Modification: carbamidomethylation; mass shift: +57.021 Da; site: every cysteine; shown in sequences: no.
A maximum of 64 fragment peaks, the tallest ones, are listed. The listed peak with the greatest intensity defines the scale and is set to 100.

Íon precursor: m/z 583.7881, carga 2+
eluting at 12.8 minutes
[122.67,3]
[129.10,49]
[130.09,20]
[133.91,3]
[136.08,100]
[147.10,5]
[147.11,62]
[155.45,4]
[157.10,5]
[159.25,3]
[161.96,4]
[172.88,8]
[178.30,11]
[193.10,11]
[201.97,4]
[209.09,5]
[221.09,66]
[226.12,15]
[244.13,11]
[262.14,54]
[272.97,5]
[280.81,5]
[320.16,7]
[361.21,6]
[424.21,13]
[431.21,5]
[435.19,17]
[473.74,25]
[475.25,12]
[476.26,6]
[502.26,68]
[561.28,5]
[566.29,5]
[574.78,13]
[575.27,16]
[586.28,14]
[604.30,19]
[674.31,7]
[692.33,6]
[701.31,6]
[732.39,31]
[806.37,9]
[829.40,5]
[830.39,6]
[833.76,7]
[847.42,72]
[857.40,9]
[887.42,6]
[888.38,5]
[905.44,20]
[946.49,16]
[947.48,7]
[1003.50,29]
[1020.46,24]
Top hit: YGVDKENVDK
Reliability: 99%
PTMs: none | Theoretical neutral mass: 1165.5615 Da | Explained intensity: 86% | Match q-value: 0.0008 | Order taken from the database: none
Peaks accounted for:
| m/z | ion |
|---|---|
| 147.11 | y1 |
| 262.14 | y2 |
| 361.21 | y3 |
| 475.25 | y4 |
| 604.30 | y5 |
| 732.39 | y6 |
| 847.42 | y7 |
| 424.21 | y7^2 |
| 946.49 | y8 |
| 473.74 | y8^2 |
| 1003.50 | y9 |
| 502.26 | y9^2 |
| 221.09 | b2 |
| 320.16 | b3 |
| 435.19 | b4 |
| 692.33 | b6 |
| 806.37 | b7 |
| 905.44 | b8 |
| 1020.46 | b9 |
| 129.10 | y1-H2O |
| 130.09 | y1-NH3 |
| 244.13 | y2-H2O |
| 586.28 | y5-H2O |
| 829.40 | y7-H2O |
| 830.39 | y7-NH3 |
| 674.31 | b6-H2O |
| 887.42 | b8-H2O |
| 193.10 | a2 |
| 574.78 | p-H2O^2 |
| 575.27 | p-NH3^2 |
| 157.10 | internal GV |
| 136.08 | immonium Y |

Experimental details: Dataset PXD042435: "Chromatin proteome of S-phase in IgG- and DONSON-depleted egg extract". Biological source: Xenopus laevis. Recorded for this sample: material: egg extract replicating chromatin; fraction: band 07. For digestion, trypsin was used. Acquisition was done on Orbitrap Fusion Lumos.